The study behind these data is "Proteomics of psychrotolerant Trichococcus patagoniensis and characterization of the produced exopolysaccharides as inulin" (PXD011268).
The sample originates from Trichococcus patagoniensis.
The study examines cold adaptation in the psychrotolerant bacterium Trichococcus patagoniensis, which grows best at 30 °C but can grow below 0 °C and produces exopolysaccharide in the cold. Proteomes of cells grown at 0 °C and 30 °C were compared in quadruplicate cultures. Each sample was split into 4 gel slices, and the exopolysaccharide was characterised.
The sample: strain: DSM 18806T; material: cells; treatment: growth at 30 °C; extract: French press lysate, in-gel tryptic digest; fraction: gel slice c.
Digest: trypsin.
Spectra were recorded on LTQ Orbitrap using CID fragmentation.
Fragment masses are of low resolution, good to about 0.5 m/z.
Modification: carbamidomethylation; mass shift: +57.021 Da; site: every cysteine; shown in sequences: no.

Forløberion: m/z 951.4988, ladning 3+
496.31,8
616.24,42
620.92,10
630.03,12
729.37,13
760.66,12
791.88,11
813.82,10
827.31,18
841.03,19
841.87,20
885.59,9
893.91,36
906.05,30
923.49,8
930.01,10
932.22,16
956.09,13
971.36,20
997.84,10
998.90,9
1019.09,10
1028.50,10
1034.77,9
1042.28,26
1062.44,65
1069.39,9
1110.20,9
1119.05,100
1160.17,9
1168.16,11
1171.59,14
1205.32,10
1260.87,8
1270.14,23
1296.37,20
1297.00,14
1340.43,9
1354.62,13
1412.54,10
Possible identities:
1. LAEEARAEEKLAEAAVEAIEIPEENK | 90%
Formula: C122H202N32O46
Matched intensity: 60%
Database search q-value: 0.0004
Neutral mass: 2851.475 Da
Peak assignments:
496.31,8 <b5-H2O>
616.24,42 <y5>
620.92,10 <b11 2+>
630.03,12 <unassigned>
729.37,13 <y6>
760.66,12 <unassigned>
791.88,11 <b15 2+>
813.82,10 <unassigned>
827.31,18 <unassigned>
841.03,19 <unassigned>
841.87,20 <b16 2+>
885.59,9 <unassigned>
893.91,36 <unassigned>
906.05,30 <b17 2+>
923.49,8 <unassigned>
930.01,10 <unassigned>
932.22,16 <unassigned>
956.09,13 <unassigned>
971.36,20 <y8>
997.84,10 <b19 2+>
998.90,9 <unassigned>
1019.09,10 <unassigned>
1028.50,10 <unassigned>
1034.77,9 <unassigned>
1042.28,26 <y9>
1062.44,65 <b20 2+>
1069.39,9 <unassigned>
1110.20,9 <b21-H2O 2+>
1119.05,100 <b21 2+>
1160.17,9 <unassigned>
1168.16,11 <unassigned>
1171.59,14 <y10>
1205.32,10 <unassigned>
1260.87,8 <unassigned>
1270.14,23 <y23 2+>
1296.37,20 <unassigned>
1297.00,14 <b24 2+>
1340.43,9 <unassigned>
1354.62,13 <unassigned>
1412.54,10 <y13>